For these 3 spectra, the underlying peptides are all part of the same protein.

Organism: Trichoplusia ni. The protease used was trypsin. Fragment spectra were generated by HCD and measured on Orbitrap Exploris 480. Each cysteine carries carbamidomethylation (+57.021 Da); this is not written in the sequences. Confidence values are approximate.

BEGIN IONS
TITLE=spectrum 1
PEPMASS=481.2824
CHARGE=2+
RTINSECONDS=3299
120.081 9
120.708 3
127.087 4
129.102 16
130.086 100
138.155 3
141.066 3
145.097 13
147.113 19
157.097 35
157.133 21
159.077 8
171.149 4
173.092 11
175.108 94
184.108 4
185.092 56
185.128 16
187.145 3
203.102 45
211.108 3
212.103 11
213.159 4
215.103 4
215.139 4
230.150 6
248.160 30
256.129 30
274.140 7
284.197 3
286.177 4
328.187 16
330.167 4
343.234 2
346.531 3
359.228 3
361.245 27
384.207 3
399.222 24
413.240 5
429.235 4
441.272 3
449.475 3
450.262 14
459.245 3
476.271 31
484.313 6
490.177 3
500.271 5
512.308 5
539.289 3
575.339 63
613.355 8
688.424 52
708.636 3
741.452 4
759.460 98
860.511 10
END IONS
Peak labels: y1-18 at 129.10; y1-17 at 130.09; internal-TA-28 at 145.10; y1 at 147.11; internal-AI-28 at 157.13; internal-TA at 173.09; a2 at 175.11; b2-18 at 185.09; internal-AI at 185.13; internal-LT-28 at 187.15; b2 at 203.10; internal-IV at 213.16; internal-VD at 215.10; internal-LT at 215.14; y2-18 at 230.15; y2 at 248.16; b3-18 at 256.13; b3 at 274.14; internal-AIV at 284.20; internal-TAI at 286.18; internal-IVD at 328.19; internal-DLT at 330.17; y3-18 at 343.23; y3 at 361.25; internal-AIVD at 399.22; internal-VDLT at 429.24; internal-IVDL at 441.27; y4-17 at 459.25; y4 at 476.27; y5 at 575.34; y6 at 688.42; y7-18 at 741.45; y7 at 759.46; y8 at 860.51
Candidate sequences: {"TTAIVDLTK": "99%"}

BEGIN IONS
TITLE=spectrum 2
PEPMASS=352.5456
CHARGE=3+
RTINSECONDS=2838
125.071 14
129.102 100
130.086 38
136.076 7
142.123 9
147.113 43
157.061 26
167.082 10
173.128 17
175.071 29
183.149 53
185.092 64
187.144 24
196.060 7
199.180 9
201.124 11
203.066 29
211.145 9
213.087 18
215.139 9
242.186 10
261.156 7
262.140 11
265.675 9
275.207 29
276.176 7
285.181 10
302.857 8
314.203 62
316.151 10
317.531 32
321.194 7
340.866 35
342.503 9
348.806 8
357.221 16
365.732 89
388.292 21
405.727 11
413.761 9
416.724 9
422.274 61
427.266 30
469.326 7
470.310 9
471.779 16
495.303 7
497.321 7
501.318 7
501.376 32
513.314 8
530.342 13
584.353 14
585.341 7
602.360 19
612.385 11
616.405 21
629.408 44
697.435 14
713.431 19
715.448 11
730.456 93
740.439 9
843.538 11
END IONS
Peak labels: y1-18 at 129.10; y1-17 at 130.09; y1 at 147.11; a2 at 185.09; b2 at 213.09; y2 at 261.16; y4(2+) at 265.68; y8(3+) at 314.20; y6-17(2+) at 357.22; y6(2+) at 365.73; y7-17(2+) at 413.76; y7(2+) at 422.27; internal-ITVR at 470.31; y4-17 at 513.31; y4 at 530.34; y5-17 at 612.39; y5 at 629.41; y6-17 at 713.43; y6 at 730.46; y7 at 843.54
Candidate sequences: {"DPITVRLNK": "99%"}

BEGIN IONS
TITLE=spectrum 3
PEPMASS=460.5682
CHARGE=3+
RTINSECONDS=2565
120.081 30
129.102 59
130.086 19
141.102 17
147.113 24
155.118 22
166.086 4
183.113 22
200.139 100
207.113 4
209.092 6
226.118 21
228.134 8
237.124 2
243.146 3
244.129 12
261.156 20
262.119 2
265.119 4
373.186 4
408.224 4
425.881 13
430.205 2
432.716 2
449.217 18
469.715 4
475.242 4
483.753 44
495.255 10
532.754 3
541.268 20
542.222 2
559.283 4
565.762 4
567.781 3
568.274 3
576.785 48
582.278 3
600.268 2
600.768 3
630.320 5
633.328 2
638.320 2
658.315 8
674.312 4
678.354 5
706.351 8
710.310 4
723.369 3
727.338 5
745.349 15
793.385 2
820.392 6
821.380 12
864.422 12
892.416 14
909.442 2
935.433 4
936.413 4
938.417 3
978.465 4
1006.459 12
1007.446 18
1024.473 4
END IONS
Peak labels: Imm-F at 120.08; y1-18 at 129.10; y1-17 at 130.09; y1 at 147.11; a2 at 200.14; b2 at 228.13; y2-18 at 243.15; y2-17 at 244.13; y2 at 261.16; internal-FN at 262.12; internal-SRE at 373.19; y3 at 408.22; internal-ADSR at 430.21; y8-17(2+) at 475.24; y8(2+) at 483.75; y4 at 495.26; y9-17(2+) at 532.75; y9(2+) at 541.27; y10-18(2+) at 567.78; y10-17(2+) at 568.27; y10(2+) at 576.79; y11(2+) at 633.33; y6 at 723.37
Candidate sequences: {"NIADSREVSFNK": "99%"}

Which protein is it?
Uncharacterized protein LOC113493124 (LOC113493124, A0A7E5VEQ8).

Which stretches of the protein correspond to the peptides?
TTAIVDLTK (221-229), NIADSREVSFNK (235-246), DPITVRLNK (588-596).

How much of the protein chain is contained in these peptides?
The peptides include 30 of the 1186 residues of the protein (3%).